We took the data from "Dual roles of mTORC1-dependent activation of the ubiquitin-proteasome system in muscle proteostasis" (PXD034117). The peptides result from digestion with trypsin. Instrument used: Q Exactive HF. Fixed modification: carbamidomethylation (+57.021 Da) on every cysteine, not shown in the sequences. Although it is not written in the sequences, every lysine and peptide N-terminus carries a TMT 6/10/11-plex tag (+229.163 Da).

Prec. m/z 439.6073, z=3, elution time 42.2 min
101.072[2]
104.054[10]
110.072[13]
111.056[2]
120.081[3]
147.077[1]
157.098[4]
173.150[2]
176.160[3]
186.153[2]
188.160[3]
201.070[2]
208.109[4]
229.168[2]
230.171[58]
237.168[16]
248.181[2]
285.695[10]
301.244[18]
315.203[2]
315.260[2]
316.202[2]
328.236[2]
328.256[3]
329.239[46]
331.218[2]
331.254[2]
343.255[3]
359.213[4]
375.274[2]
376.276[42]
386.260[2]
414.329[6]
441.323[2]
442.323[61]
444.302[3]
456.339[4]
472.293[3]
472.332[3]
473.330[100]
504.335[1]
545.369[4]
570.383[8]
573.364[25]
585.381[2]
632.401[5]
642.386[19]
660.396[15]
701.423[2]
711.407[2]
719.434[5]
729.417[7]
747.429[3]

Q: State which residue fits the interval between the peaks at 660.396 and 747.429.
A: It works out to 87.033, which fits serine (S) (residue mass 87.032).

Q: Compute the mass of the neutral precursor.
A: Result 1315.800 Da; calc: (m/z − 1.00728) × 3.

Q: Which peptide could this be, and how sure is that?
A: VLMSSPPK
Match confidence: secure, 99%

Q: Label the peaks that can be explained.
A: 104.05: M immonium, 230.17: whole tag, 237.17: y2^2+, 285.70: y3^2+, 301.24: a1, 329.24: b1, 376.28: y1, 414.33: a2, 442.32: b2, 473.33: y2, 545.37: a3, 570.38: y3, 573.36: b3, 632.40: a4, 642.39: b4-H2O, 660.40: b4, 719.43: a5, 729.42: b5-H2O, 747.43: b5

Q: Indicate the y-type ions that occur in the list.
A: y1, y2 and y3.

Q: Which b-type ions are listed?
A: b1, b2, b3, b4 and b5.

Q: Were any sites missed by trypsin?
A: Missed sites: 0.

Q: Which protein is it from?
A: Nascent polypeptide-associated complex subunit alpha, muscle-specific form (Naca, P70670), residues 1711 to 1718.